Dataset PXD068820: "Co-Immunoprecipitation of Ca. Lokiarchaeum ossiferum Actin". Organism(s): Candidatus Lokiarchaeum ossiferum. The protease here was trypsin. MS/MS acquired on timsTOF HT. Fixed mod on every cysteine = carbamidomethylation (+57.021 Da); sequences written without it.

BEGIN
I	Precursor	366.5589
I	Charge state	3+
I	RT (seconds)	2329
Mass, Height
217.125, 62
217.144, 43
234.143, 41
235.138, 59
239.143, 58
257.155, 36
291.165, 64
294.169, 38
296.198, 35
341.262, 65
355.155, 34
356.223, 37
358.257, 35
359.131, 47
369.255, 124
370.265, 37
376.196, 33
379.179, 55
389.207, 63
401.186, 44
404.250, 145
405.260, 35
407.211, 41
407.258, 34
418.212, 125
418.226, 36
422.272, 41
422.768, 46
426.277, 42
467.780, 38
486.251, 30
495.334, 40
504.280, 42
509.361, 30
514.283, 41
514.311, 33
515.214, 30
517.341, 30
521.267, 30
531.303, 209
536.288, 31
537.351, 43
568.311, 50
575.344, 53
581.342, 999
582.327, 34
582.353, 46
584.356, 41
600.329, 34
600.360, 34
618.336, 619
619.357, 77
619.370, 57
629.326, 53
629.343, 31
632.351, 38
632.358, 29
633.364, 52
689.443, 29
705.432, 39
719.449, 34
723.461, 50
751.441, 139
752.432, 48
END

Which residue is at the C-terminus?
Lysine (K)

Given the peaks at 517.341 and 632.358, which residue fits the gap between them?
Delta = 115.017; match: aspartate (D) (residue mass 115.027).

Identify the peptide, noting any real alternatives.
VRIPDLGISK
Confidence in the match: 0.95

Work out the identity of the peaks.
234.14: y2
341.26: a3
369.26: b3
404.25: y4
467.78: b9-NH3++
517.34: y5
581.34: b5
632.36: y6
751.44: b7